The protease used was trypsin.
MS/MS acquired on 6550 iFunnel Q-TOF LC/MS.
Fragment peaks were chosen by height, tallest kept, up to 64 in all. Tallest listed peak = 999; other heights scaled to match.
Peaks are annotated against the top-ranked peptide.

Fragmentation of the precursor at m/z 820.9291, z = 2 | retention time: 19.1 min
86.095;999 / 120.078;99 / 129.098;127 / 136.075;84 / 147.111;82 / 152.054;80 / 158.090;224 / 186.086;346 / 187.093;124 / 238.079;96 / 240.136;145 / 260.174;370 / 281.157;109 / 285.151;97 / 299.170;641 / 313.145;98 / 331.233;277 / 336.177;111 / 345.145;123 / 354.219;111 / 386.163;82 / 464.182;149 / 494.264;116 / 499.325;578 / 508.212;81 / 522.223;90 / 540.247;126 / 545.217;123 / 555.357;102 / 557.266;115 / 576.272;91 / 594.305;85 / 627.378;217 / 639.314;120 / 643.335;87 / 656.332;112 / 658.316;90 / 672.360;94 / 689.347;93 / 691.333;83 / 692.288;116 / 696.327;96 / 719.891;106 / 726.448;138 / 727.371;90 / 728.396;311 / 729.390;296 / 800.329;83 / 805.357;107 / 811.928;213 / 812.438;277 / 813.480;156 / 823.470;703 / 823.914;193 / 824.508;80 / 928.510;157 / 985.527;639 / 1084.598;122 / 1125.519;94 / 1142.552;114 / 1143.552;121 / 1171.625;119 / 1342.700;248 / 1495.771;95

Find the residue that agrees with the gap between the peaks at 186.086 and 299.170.
A difference of 113.084 is observed; it matches leucine or isoleucine (L/I), residue mass 113.084.

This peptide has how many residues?
Peptide length = 17 residues.

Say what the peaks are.
86.095 = imm. L/I; 147.111 = y1; 158.090 = a2; 186.086 = b2; 281.157 = b3-H2O; 299.170 = b3; 331.233 = y3; 499.325 = y5; 540.247 = b6-NH3; 557.266 = b6; 627.378 = y6; 639.314 = b7-NH3; 643.335 = y13(2+); 656.332 = b7; 696.327 = b8-NH3; 726.448 = y7; 728.396 = y15(2+); 811.928 = parent-H2O(2+); 813.480 = y8; 928.510 = y9; 985.527 = y10; 1084.598 = y11; 1125.519 = b12-NH3; 1142.552 = b12; 1143.552 = b12 isotope; 1171.625 = y12; 1342.700 = y14

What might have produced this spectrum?
NALGNSVGDSVQPAAIK
Probability correct: 99%
Could also be: none

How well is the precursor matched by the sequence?
Calculated m/z 820.9338 implies an error of -5.7 ppm.